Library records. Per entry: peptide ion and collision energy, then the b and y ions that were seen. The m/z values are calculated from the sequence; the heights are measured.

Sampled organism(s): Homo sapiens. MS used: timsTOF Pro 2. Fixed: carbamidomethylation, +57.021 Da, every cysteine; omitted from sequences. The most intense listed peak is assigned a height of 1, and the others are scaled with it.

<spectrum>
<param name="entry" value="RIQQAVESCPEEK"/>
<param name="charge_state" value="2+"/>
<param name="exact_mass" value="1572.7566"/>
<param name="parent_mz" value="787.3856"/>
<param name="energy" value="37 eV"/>
<mz>276.155 502.251 526.310 597.347 662.281 696.415 825.458 878.356 1072.520 1169.573 1298.616 1427.658</mz>
<intensity>1.00 0.31 0.16 0.21 0.47 0.19 0.18 0.08 0.18 0.08 0.19 0.16</intensity>
<ion>"y2" "y4" "b4" "b5" "y5" "b6" "b7" "y7" "b9" "b10" "b11" "b12"</ion>
</spectrum>

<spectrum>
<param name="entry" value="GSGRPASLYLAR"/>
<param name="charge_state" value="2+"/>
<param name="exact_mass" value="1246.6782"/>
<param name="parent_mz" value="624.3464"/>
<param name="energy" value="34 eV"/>
<mz>358.183 455.236 635.388 722.420 726.389 793.457 889.453 890.509 1002.537 1073.574</mz>
<intensity>1.00 0.61 0.35 0.33 0.29 0.49 0.59 0.93 0.60 0.43</intensity>
<ion>"b4" "b5" "y5" "y6" "b8" "y7" "b9" "y8" "b10" "b11"</ion>
</spectrum>

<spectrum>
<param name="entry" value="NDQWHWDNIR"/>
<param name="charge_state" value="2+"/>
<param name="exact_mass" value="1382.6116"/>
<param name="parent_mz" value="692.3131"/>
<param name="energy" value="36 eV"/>
<mz>230.077 358.136 402.246 517.273 544.215 681.274 703.352 840.411 982.380 1026.490 1096.423 1209.507</mz>
<intensity>0.42 0.68 0.74 0.41 0.27 0.37 0.99 1.00 0.08 0.29 0.34 0.24</intensity>
<ion>"b2" "b3" "y3" "y4" "b4" "b5" "y5" "y6" "b7" "y7" "b8" "b9"</ion>
</spectrum>

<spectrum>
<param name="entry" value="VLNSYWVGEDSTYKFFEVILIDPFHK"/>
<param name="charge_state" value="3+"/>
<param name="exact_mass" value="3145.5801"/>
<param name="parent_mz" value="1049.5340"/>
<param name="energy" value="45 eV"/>
<mz>284.172 327.203 528.293 541.324 643.320 869.488 982.572 1033.481 1081.641 1143.078 1285.652 1367.184</mz>
<intensity>0.48 0.43 0.25 0.33 0.22 0.30 0.28 0.14 0.11 1.00 0.52 0.22</intensity>
<ion>"y2" "b3" "y4" "y9(2+)" "y5" "y7" "y8" "b17(2+)" "y9" "y19(2+)" "y21(2+)" "y22(2+)"</ion>
</spectrum>

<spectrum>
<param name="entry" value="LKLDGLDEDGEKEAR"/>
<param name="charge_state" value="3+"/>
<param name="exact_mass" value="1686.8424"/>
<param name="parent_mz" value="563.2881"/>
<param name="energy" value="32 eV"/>
<mz>242.186 345.182 375.199 402.696 467.217 503.294 524.731 609.784 632.336 640.403 657.333 667.297 689.358 787.886 804.385 933.427 1048.454 1218.560</mz>
<intensity>0.80 0.35 0.76 0.95 0.57 0.42 1.00 0.76 0.91 0.16 0.45 0.92 0.74 0.73 0.14 0.54 0.27 0.32</intensity>
<ion>"b2" "y6(2+)" "y3" "y7(2+)" "y8(2+)" "y4" "y9(2+)" "y11(2+)" "y5" "b6" "b12(2+)" "y12(2+)" "y6" "y14(2+)" "y7" "y8" "y9" "y11"</ion>
</spectrum>

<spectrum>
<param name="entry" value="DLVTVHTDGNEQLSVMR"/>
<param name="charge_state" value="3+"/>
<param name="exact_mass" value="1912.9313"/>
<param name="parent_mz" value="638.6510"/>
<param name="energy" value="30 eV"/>
<mz>229.118 328.187 492.260 605.344 693.825 733.403 755.363 793.883 843.417 881.436 938.458 1033.510 1148.536 1181.543 1309.602</mz>
<intensity>1.00 0.65 0.70 0.78 0.24 0.83 0.20 0.41 0.98 0.20 0.19 0.52 0.56 0.20 0.20</intensity>
<ion>"b2" "b3" "y4" "y5" "y12(2+)" "y6" "b14(2+)" "y14(2+)" "y15(2+)" "b8" "b9" "y9" "y10" "b11" "b12"</ion>
</spectrum>

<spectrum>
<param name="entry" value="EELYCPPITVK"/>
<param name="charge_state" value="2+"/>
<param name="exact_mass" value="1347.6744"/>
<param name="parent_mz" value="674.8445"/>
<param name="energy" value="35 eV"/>
<mz>246.181 259.092 347.229 372.177 460.313 535.240 557.366 654.419 814.449 977.512 1090.597 1202.576</mz>
<intensity>0.22 0.23 0.09 0.18 0.17 0.20 0.32 1.00 0.51 0.12 0.04 0.09</intensity>
<ion>"y2" "b2" "y3" "b3" "y4" "b4" "y5" "y6" "y7" "y8" "y9" "b10"</ion>
</spectrum>

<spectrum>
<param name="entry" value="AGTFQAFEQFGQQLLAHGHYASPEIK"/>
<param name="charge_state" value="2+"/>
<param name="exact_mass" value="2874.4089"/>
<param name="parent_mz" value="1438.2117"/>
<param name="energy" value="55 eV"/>
<mz>486.292 573.324 576.278 644.361 723.346 807.425 1322.685 1435.769 1440.654</mz>
<intensity>0.79 0.48 0.96 0.60 0.42 1.00 0.73 0.19 0.23</intensity>
<ion>"y4" "y5" "b6" "y6" "b7" "y7" "y12" "y13" "b13"</ion>
</spectrum>

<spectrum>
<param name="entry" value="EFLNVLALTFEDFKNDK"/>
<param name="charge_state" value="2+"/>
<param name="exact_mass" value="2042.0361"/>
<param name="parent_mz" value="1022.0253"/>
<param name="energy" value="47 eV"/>
<mz>376.183 504.245 504.278 603.314 787.435 900.519 1143.532 1256.616 1539.805</mz>
<intensity>0.74 0.29 0.66 0.57 0.66 0.34 1.00 0.83 0.34</intensity>
<ion>"y3" "b4" "y4" "b5" "b7" "b8" "y9" "y10" "y13"</ion>
</spectrum>

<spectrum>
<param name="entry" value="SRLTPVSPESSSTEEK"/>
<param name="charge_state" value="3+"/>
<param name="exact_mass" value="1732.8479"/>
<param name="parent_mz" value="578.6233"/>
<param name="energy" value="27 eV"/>
<mz>276.155 278.166 371.216 405.198 419.743 458.272 497.222 506.246 540.738 593.278 654.393 680.310 741.425 767.342 896.384 967.521 993.437 1080.469</mz>
<intensity>0.15 0.49 0.14 0.06 0.54 0.35 1.00 0.29 0.91 0.06 0.45 0.06 0.67 0.14 0.22 0.17 0.40 0.42</intensity>
<ion>"y2" "b5(2+)" "b7(2+)" "y3" "b8(2+)" "b4" "y9(2+)" "y4" "y10(2+)" "y5" "b6" "y6" "b7" "y7" "y8" "b9" "y9" "y10"</ion>
</spectrum>

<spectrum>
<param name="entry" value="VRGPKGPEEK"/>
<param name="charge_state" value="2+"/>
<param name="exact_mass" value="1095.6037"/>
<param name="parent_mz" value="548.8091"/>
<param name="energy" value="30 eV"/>
<mz>256.177 313.198 538.346 559.272 595.367 821.463 841.441 950.505</mz>
<intensity>0.73 1.00 0.50 0.31 0.19 0.41 0.36 0.40</intensity>
<ion>"b2" "b3" "b5" "y5" "b6" "b8" "y8" "b9"</ion>
</spectrum>

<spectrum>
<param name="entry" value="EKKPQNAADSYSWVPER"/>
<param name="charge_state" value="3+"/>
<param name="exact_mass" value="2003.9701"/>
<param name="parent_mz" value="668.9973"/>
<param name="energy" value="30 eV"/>
<mz>386.240 401.214 434.238 491.751 500.283 512.248 535.267 611.351 616.799 660.315 686.362 753.355 773.394 796.431 802.889 810.376 867.468 874.424 936.457 938.471 982.495 1023.489 1069.527 1138.516 1209.553 1232.591 1280.591</mz>
<intensity>0.36 0.46 0.48 0.44 1.00 0.08 0.50 0.29 0.17 0.26 0.47 0.49 0.31 0.17 0.21 0.56 0.07 0.26 0.07 0.08 0.07 0.39 0.14 0.19 0.32 0.14 0.08</intensity>
<ion>"b3" "y3" "b8(2+)" "b9(2+)" "y4" "y8(2+)" "b10(2+)" "b5" "b11(2+)" "b12(2+)" "y5" "b13(2+)" "y6" "b7" "b14(2+)" "y14(2+)" "b8" "y15(2+)" "y7" "y16(2+)" "b9" "y8" "b10" "y9" "y10" "b11" "y11"</ion>
</spectrum>